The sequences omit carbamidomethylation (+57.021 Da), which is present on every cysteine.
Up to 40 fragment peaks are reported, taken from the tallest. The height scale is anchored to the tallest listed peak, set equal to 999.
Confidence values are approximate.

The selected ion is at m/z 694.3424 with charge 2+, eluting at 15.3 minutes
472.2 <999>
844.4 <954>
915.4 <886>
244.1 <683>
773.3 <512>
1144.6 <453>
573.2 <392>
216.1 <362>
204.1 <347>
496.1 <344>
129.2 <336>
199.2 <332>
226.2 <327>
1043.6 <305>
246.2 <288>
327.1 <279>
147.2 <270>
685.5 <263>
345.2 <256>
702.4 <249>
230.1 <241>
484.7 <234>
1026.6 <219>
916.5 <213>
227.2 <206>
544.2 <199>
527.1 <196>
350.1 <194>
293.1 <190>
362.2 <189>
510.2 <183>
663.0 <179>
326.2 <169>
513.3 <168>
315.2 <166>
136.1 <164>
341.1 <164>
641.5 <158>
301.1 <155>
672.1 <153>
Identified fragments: 147.2 = y1 +K; 246.2 = y2 +V; 472.2 = y4 +PE; 573.2 = y5 +T; 702.4 = y6 +E; 773.3 = y7 +A; 844.4 = y8 +A; 915.4 = y9 +A; 1043.6 = y10 +Q; 1144.6 = y11 +T; 244.1 = b2 +NE; 345.2 = b3 +T; 544.2 = b5 +QA; 129.2 = y1-18; 1026.6 = y10-17; 513.3 = y10-18(2+); 226.2 = b2-18; 327.1 = b3-18; 527.1 = b5-17; 216.1 = a2; 685.5 = p-18(2+)
ID: NETQAAAETPEVK [0.99]
Molecular formula: C57H94N16O24
Share of listed intensity explained: 68%
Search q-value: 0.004
Protein's organism: Sus scrofa

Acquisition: Sampled organism(s): Sus scrofa domesticus. Enzymatic digestion was performed using trypsin. Dissociation method: HCD. Expect fragment mass errors of up to 0.5 m/z.